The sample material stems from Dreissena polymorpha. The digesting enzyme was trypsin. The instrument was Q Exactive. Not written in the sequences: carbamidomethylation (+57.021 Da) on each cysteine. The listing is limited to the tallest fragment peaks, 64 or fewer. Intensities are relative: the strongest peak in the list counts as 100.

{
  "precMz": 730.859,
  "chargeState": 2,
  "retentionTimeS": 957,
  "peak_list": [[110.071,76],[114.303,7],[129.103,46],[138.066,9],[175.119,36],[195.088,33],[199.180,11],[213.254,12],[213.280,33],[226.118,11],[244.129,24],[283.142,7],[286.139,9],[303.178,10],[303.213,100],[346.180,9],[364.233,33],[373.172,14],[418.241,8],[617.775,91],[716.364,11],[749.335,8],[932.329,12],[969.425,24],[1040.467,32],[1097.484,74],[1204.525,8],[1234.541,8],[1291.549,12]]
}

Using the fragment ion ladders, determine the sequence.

The precursor, m/z 730.859 with charge state 2+, has neutral mass 1459.703 Da.

y series, C-terminal end first, starting from the mass of water plus a proton (19.018):
y1 175.119: +156.101 = R
y2 303.213: +128.094 = K
y3 418.241: +115.028 = D
y? 749.335: +331.094 = an unresolved gap
y? 969.425: +220.090 = a gap that fits G + Y (order open)
y? 1040.467: +71.042 = A
y? 1097.484: +57.017 = G
y? 1234.541: +137.057 = H
Step from the last y ion to MH+: 226.17 = maybe L/I + L/I

That gives <gap 226.17>HGA<gap 220.090><gap 331.094>DKR; these steps do not settle the rest.

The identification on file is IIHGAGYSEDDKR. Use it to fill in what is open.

- II: calculated 226.168, observed 226.17
- GY: calculated 220.085, observed 220.090
- SED: calculated 331.102, observed 331.094
Whole peptide: calculated 1459.706 Da, measured 1459.703.

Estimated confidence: confident
Annotation:
110.07	imm H
175.12	y(1)
195.09	internal HG
199.18	a(2)
244.13	internal DK
303.21	y(2)
364.23	b(3)
418.24	y(3)
617.78	y(11)^2
749.34	y(6)
969.43	y(8)
1040.47	y(9)
1097.48	y(10)
1234.54	y(11)